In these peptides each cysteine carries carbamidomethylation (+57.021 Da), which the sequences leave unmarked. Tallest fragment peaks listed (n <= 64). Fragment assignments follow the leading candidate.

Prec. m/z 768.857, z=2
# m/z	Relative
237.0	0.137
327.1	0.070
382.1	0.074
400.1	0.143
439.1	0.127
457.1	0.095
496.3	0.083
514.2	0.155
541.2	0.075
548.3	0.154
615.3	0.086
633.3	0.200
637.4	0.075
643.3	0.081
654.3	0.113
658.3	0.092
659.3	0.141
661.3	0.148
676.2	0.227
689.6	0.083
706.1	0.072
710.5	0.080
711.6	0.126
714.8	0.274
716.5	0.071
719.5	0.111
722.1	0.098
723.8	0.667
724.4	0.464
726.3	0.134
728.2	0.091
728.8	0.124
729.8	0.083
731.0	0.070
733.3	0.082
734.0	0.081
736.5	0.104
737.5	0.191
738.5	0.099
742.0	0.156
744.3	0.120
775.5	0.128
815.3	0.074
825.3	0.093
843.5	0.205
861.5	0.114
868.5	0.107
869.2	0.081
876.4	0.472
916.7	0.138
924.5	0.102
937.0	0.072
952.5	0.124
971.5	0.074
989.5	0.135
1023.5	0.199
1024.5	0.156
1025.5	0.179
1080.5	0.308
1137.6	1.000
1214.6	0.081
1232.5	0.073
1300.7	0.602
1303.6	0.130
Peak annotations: 548.3 (y5) | 676.2 (y6 +Q) | 775.5 (y7 +V) | 876.4 (y8 +T) | 1023.5 (y9 +F) | 1080.5 (y10 +G) | 541.2 (y10++) | 1137.6 (y11 +G) | 1300.7 (y12 +Y) | 719.5 (y13++ +H) | 237.0 (b2 +[+27.9949]-AH) | 400.1 (b3 +Y) | 457.1 (b4 +G) | 514.2 (b5 +G) | 661.3 (b6 +F) | 861.5 (b8 +TV) | 989.5 (b9 +Q) | 1232.5 (b11 +NE) | 1303.6 (b12 +A) | 658.3 (y6-H2O) | 659.3 (y6-NH3) | 382.1 (b3-H2O) | 439.1 (b4-H2O) | 496.3 (b5-H2O) | 643.3 (b6-H2O) | 744.3 (b7-H2O) | 843.5 (b8-H2O) | 971.5 (b9-H2O) | 1214.6 (b11-H2O) | 633.3 (a6) | 1024.5 (y9 isotope)
Hits:
#1 [+27.9949]-AHYGGFTVQNEASK (prob. 85%)
Modified residues: formylation on the N-terminus
Molecular formula: C67H97N19O23
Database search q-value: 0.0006
Taxon: Mus musculus
Observed mass: 1535.699 Da
Order not shown by the fragments: N10-E11, S13-K14

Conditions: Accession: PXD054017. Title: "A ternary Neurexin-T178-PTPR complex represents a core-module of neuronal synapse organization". Species listed for the study: Mus musculus and Rattus norvegicus. Recorded for this sample: material: brain membrane fraction; treatment: affinity purification with anti-RTN4R; method: Orbitrap Elite, CID top10. Protein digestion was performed with trypsin. MS2 resolution: low (0.5 m/z tolerance).